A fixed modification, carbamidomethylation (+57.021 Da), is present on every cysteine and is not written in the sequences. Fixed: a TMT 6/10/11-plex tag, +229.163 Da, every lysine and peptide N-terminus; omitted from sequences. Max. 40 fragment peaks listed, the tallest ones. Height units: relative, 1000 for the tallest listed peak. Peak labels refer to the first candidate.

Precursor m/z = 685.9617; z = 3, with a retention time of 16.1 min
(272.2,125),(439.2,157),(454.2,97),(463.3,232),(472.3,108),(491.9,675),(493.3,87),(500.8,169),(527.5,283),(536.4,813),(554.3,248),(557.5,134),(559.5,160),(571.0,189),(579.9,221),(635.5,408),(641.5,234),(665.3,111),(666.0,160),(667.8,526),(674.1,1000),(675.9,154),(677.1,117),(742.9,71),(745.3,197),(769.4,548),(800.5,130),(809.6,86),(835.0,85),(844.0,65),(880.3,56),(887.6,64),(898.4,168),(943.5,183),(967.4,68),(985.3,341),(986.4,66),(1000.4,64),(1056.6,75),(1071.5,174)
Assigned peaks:
272.2 y2 +PR
439.2 y3 +S[Phospho]
554.3 y4 +D
769.4 y6 +SQ
898.4 y7 +E
985.3 y8 +S
493.3 y8^2+
1056.6 y9 +A
557.5 y10^2+ +G
745.3 b5
943.5 b7 +PT
472.3 b7^2+
1000.4 b8 +G
500.8 b8^2+
1071.5 b9 +A
536.4 b9^2+
579.9 b10^2+ +S
809.6 b14^2+
665.3 y5-17
880.3 y7-18
887.6 y8-98
967.4 y8-18
675.9 y13-18^2+
491.9 b8-18^2+
527.5 b9-18^2+
571.0 b10-18^2+
635.5 b11-18^2+
742.9 b13-18^2+
844.0 b15-98^2+
986.4 y8 isotope
Peptide: EAEEGPTGASESQDS[Phospho]PR 99%
Modified residues: phosphorylation on S15
Mass error: -0.0 ppm
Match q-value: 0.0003
Protein match: SH3 and PX domain-containing protein 2A (SH3PXD2A, Q5TCZ1)
Residues: 533-549
Organism: Homo sapiens
Neutral mass: 2054.863 Da
Residues whose order the peaks leave open: E1-G5, P6-T7, S12-Q13, P16-R17

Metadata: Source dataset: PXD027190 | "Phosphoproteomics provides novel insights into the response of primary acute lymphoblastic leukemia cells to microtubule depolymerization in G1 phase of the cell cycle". The sample was obtained from Homo sapiens. Sample details: strain: ALL-5 primary acute lymphoblastic leukemia cells; material: cells (G1 phase, elutriated); health: acute lymphoblastic leukemia; medium: Iscove's Modified Dulbecco's Medium with supplements; extract: phosphopeptide enriched (TiO2 and Fe-NTA). Enzyme: trypsin. Acquisition instrument: Orbitrap Fusion Lumos. Fragment tolerance: 0.5 m/z.